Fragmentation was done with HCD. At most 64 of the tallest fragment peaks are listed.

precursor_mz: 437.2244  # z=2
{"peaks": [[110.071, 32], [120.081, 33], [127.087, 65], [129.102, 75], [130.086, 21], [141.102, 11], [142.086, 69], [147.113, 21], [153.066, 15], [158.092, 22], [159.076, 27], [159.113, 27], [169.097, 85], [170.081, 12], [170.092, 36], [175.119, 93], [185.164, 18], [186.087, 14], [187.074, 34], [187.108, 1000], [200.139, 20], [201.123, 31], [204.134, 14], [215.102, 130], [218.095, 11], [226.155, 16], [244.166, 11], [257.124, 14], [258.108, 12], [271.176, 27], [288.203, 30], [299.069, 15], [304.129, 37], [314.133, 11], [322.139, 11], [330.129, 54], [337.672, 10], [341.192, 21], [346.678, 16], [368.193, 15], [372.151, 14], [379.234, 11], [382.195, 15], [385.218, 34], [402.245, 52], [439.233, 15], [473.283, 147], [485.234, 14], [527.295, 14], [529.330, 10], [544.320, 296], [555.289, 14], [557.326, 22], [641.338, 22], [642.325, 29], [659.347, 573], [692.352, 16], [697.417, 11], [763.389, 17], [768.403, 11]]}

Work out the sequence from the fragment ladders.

In neutral form, the 2+ precursor at m/z 437.2244 has a mass of 872.434 Da.

Reading from the C-terminal end, the y series starts at water plus a proton (19.018):
y1 175.119: +156.101 = R
y2 288.203: +113.084 = L/I
y3 402.245: +114.042 = N
y4 473.283: +71.038 = A
y5 544.320: +71.037 = A
y6 659.347: +115.027 = D
From: last y ion; to: whole peptide (MH+); difference: 214.09 = tentatively D + V, order unknown

Reading from the N-terminal end, the b series starts at a proton (1.007):
b2 215.102: +214.095 = tentatively D + V, order unknown
b3 330.129: +115.027 = D

Combined: (214.095 Da)DAANLR. These steps give only the mass of each gap. Read L as L or I.

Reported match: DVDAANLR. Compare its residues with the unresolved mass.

DV weighs 214.095, for the gap of 214.095.
Peptide mass: 872.435 Da (calculated).

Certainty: 0.99
Fragment annotation:
| m/z | ion |
|---|---|
| 187.108 | a2 |
| 659.347 | y6 |
| 544.320 | y5 |
| 473.283 | y4 |
| 215.102 | b2 |
| 175.119 | y1 |
| 330.129 | b3 |
| 402.245 | y3 |
| 385.218 | y3-NH3 |
| 288.203 | y2 |
| 642.325 | y6-NH3 |
| 271.176 | y2-NH3 |
| 158.092 | y1-NH3 |
| 641.338 | y6-H2O |
| 527.295 | y5-NH3 |
| 257.124 | internal AAN |
| 186.087 | internal AN |
| 372.151 | internal DAAN |
| 258.108 | internal DAA |